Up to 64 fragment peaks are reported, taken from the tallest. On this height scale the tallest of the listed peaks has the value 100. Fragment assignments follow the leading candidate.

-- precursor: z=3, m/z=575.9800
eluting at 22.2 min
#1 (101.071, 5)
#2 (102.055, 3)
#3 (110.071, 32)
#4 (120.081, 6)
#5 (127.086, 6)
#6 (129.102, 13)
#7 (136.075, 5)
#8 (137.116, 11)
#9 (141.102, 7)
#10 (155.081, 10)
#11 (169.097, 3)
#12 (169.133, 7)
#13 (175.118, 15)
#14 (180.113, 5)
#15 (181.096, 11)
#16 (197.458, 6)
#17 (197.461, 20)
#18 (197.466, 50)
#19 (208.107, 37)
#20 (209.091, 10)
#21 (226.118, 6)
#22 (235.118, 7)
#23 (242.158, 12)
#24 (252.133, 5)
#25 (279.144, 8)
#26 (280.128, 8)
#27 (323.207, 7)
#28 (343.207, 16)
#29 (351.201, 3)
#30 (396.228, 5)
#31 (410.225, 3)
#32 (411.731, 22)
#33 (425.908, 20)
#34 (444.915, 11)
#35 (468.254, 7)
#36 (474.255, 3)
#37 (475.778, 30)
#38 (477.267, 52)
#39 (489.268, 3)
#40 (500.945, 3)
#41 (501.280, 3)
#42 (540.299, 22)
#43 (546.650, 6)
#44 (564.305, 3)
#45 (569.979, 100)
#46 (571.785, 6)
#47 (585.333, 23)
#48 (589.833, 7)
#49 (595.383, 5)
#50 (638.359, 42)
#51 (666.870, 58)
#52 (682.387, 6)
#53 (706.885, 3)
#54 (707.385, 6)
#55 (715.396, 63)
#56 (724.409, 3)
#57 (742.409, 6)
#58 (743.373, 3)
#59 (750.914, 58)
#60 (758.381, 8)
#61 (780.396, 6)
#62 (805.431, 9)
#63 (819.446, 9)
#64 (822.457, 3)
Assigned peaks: precursor-18^3 at 569.979; y13^2 at 715.396; y14^2 at 750.914; y12^2 at 666.870; y13^3 at 477.267; y11^2 at 638.359; b2-18 at 208.107; y8^2 at 475.778; y9^2 at 540.299; y7^2 at 411.731; y3 at 343.207; y1 at 175.118; b2-17 at 209.091; internal PG at 155.081; y7-17 at 805.431; b3-17 at 280.128; b8-18 at 758.381; b3-18 at 279.144; internal PA-28 at 141.102; internal KPP at 323.207; y10^2 at 589.833; b2 at 226.118; y6-18 at 707.385; internal PG-28 at 127.086; a1 at 101.071; internal PGP at 252.133; y13-17^2 at 706.885; y14^3+i at 501.280; immonium E at 102.055; internal PA at 169.097; y7 at 822.457; y14^3 at 500.945; internal PGPV at 351.201
Best match: QPAPGPVEKPPREPAR
Confidence in the match: probable, 90%
Competing matches: none
Molecular formula: C76H124N24O22; Theoretical neutral mass: 1724.9322 Da; Precursor mass error: -8.1 ppm; From protein: Telomeric repeat-binding factor 2 (TERF2, Q15554); Location: 301-316; Protein's organism: Homo sapiens; Stretches of unproven order: Q1-P2, P10-E13, P14-A15

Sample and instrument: The sample was sourced from Homo sapiens. Conditions of this sample: strain: HEK293; material: cells; method: SILAC labelling; fraction: 04. Protease for the digest: trypsin. MS/MS fragmentation: HCD.